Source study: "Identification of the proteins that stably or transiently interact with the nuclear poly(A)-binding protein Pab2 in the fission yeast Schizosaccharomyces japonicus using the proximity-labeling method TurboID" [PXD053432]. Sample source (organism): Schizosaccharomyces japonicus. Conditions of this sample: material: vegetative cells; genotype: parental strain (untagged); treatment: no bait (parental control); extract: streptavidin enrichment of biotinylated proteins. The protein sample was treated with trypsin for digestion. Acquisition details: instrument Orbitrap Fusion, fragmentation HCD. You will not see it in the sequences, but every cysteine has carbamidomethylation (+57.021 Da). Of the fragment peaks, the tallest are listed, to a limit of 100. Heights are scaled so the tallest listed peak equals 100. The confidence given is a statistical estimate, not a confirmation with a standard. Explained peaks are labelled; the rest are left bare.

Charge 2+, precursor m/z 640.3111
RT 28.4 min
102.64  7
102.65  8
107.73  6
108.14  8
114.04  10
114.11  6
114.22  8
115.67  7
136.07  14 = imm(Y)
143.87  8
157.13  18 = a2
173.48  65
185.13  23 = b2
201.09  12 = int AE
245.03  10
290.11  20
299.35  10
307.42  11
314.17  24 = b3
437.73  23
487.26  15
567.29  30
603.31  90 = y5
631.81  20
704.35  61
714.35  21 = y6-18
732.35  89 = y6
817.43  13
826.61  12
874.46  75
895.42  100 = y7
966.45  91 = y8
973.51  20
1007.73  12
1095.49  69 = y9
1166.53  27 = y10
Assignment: LAEAYEGEEIR
Confidence in the match: 99%
Close rivals: none close
Chemical formula: C55H86N14O21; Precursor mass error: -1.2 ppm; Explained intensity: 55%; Bond coverage: 6 of 10; Residues whose order the peaks leave open: G7-R11
Looks chimeric with: GSYVGIHSTGFR/2 at m/z 640.82, with 567.29 [y5], 704.35 [y6], 817.43 [y7], 874.46 [y8]